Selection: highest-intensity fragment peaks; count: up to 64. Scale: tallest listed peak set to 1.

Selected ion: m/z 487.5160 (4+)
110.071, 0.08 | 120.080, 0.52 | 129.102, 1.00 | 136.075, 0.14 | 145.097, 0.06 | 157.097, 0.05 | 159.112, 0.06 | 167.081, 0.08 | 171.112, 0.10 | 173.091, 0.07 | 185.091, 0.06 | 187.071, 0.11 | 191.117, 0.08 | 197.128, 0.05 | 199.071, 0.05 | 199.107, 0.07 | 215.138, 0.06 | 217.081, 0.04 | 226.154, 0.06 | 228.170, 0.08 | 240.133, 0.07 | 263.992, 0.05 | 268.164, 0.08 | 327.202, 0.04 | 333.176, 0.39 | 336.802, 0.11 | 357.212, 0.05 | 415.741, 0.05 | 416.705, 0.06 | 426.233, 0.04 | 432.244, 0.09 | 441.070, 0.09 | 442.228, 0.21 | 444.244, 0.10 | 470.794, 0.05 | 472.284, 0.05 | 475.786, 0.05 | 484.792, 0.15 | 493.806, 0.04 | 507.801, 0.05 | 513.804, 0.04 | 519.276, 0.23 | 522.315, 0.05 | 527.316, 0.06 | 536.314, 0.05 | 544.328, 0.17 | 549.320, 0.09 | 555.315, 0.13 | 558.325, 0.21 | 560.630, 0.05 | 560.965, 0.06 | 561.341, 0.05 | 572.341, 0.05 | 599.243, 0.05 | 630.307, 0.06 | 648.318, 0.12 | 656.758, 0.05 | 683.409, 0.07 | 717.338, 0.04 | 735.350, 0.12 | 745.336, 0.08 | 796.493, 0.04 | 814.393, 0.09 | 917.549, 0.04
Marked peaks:
333.176 y3
432.244 y4
519.276 y5
648.318 y6
735.350 y7
416.705 y8++
199.107 b2
327.202 b3
442.228 b4
555.315 b5
683.409 b6
796.493 b7
484.792 b9++
558.325 b10++
187.071 y2-H2O
630.307 y6-H2O
717.338 y7-H2O
814.393 y8-H2O
475.786 b9-H2O++
549.320 b10-H2O++
171.112 a2
527.316 a5
145.097 internal-TA-CO
157.097 internal-PS-CO
167.081 internal-PS-H2O
173.091 internal-TA
185.091 internal-PS
197.128 internal-LT-H2O
199.071 internal-SE-H2O
215.138 internal-LT
217.081 internal-SE
226.154 internal-PK
228.170 internal-VK
357.212 internal-KDI
444.244 internal-ESVK
120.080 F immonium
Candidate: TPKDIKLTAFPSESVKEG
Assignment confidence: 99%
Modifications: none
Molecular formula: C87H143N21O29
Precursor error: -0.6 ppm
Share of listed intensity explained: 58%
Protein: Vascular cell adhesion protein 1 (VCAM1, P19320)
Organism: Homo sapiens

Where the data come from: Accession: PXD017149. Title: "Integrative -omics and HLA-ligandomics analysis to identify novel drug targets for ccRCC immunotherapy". The sample was prepared from Homo sapiens. Sample details: material: tumor tissue; clinical group: clear cell renal cell carcinoma; extract: HLA class II peptides (Tü39 and L243 immunoprecipitation). Peptides analyzed as is, no protease digest. Instrument: LTQ Orbitrap, HCD.